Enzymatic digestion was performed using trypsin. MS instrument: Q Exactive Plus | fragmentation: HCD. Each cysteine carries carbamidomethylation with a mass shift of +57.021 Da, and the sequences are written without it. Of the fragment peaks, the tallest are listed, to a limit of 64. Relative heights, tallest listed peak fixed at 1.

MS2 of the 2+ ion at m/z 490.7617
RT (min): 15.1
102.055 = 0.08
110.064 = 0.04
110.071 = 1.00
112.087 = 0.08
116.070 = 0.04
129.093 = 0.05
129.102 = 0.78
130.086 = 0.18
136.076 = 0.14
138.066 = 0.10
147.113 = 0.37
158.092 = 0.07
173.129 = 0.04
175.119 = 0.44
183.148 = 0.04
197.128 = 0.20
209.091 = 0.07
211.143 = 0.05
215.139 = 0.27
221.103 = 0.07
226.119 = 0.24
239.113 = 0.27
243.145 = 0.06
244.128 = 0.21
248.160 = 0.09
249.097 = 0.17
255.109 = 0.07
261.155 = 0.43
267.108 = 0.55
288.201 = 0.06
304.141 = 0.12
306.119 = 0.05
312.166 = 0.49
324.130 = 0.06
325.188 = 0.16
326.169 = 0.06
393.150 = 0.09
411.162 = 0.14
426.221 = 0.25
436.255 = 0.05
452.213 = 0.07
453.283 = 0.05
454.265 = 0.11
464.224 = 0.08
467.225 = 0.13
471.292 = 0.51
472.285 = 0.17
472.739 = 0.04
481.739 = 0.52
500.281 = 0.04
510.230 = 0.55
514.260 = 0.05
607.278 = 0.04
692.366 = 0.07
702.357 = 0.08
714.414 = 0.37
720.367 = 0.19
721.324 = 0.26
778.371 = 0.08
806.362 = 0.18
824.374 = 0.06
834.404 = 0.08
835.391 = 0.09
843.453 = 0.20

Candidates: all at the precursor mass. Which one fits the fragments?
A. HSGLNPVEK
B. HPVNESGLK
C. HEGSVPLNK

C, i.e. HEGSVPLNK. Matching b and y ions: 4 for A, 4 for B and 13 for C.

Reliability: 0.99
Fragment annotation: 102.055 (imm. E), 110.071 (imm. H), 129.102 (y1-H2O), 130.086 (y1-NH3), 147.113 (y1), 183.148 (int PL-CO), 197.128 (int VP), 211.143 (int PL), 239.113 (a2), 243.145 (y2-H2O), 244.128 (y2-NH3), 249.097 (b2-H2O), 261.155 (y2), 267.108 (b2), 304.141 (b6 2+), 306.119 (b3-H2O), 324.130 (b3), 325.188 (int PLN), 393.150 (b4-H2O), 411.162 (b4), 453.283 (y4-H2O), 454.265 (y4-NH3), 471.292 (y4), 510.230 (b5), 607.278 (b6), 702.357 (b7-H2O), 714.414 (y7), 720.367 (b7), 834.404 (b8), 843.453 (y8)